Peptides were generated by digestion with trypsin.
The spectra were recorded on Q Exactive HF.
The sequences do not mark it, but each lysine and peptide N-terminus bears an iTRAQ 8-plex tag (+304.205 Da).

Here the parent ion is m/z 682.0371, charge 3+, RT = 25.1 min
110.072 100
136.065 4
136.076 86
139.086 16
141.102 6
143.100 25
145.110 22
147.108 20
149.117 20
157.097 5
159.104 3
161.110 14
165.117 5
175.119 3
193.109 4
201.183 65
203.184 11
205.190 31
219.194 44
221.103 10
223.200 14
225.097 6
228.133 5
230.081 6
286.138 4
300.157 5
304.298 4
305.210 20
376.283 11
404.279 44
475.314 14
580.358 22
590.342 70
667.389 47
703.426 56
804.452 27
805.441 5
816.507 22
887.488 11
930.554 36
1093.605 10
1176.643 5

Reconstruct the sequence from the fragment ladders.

The precursor m/z of 682.0371 at charge 3+ translates to a neutral mass of 2043.089 Da.

y series from the C-terminal end, starting value H2O + H+ (19.018):
y2 580.358: +561.340 = tentatively E + K(+304.21), order unknown
y3 667.389: +87.031 = S
y4 804.452: +137.063 = H
From the last y ion to the intact peptide (MH+): 1239.64 = residues not identified by this step

Series: b; read from: N-terminus; start: a proton (1.007):
b1 404.279: +403.272 = V with the terminal +304.21
b2 475.314: +71.035 = A
b3 590.342: +115.028 = D
b4 703.426: +113.084 = L/I
b5 816.507: +113.081 = L/I
b6 930.554: +114.047 = N
b7 1093.605: +163.051 = Y

Given the precursor mass, the b ion at 1093.605 and the y ion at 804.452 break bonds that are 147.05 apart: M(+15.99)

Reading, N- to C-terminus: VADLLNYM[+15.9949]HS[gap 561.340] (unresolved stretches are given as masses). Read L as L or I.

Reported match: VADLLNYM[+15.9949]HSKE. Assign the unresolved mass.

561.340 Da is K[+304.2054]E, whose residues add up to 561.343.
The whole peptide comes to 2043.092 Da, against 2043.089 measured.

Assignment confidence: firm
Peak labels: 110.07 (Imm-H), 136.08 (Imm-Y), 225.10 (internal HS), 228.13 (internal LN), 305.21 (whole tag), 376.28 (a1+), 404.28 (b1+), 475.31 (b2+), 580.36 (y2+), 590.34 (b3+), 667.39 (y3+), 703.43 (b4+), 804.45 (y4+), 816.51 (b5+), 887.49 (y5-CH4SO+), 930.55 (b6+), 1093.61 (b7+), 1176.64 (b8-CH4SO+)